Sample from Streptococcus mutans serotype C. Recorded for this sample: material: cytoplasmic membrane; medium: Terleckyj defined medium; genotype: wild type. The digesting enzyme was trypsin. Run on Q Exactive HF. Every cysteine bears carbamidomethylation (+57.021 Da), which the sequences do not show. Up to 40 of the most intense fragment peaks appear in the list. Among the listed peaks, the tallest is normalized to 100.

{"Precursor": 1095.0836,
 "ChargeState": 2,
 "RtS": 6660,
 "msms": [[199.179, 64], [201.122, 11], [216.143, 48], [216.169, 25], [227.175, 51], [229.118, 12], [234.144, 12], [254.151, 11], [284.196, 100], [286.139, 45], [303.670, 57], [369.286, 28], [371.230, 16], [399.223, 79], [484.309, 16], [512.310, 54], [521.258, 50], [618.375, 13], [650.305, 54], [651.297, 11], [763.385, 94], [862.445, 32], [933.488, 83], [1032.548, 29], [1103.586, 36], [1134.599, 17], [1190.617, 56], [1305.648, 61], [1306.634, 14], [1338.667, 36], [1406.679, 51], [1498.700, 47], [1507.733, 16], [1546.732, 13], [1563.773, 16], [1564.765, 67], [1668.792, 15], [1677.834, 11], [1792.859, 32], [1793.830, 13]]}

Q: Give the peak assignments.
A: 234.144 y2 +SK, 521.258 y5 +GTE, 650.305 y6 +E, 763.385 y7 +L, 862.445 y8 +V, 933.488 y9 +A, 1032.548 y10 +V, 1103.586 y11 +A, 1190.617 y12 +S, 1305.648 y13 +N[Deamidated], 1406.679 y14 +T, 1507.733 y15 +T, 1564.765 y16 +G, 1677.834 y17 +L, 1792.859 y18 +D, 227.175 b2 +II, 284.196 b3 +G, 512.310 b5 +ID, 1546.732 y16-H2O, 199.179 a2, 484.309 a5, 201.122 internal-ID-CO, 229.118 internal-ID, 286.139 internal-GID, 399.223 internal-IGID

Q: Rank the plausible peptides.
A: IIGIDLGTTN[Deamidated]SAVAVLEGTESK
Confidence: very strong

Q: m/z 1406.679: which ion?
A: The peak at m/z 1406.679 is the ion y14, which here means the last 14 residues (TNSAVAVLEGTESK), charge 1+.

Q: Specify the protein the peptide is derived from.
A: Chaperone protein DnaK (dnaK, O06942), residues 4 to 25.

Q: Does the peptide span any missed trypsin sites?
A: It has none.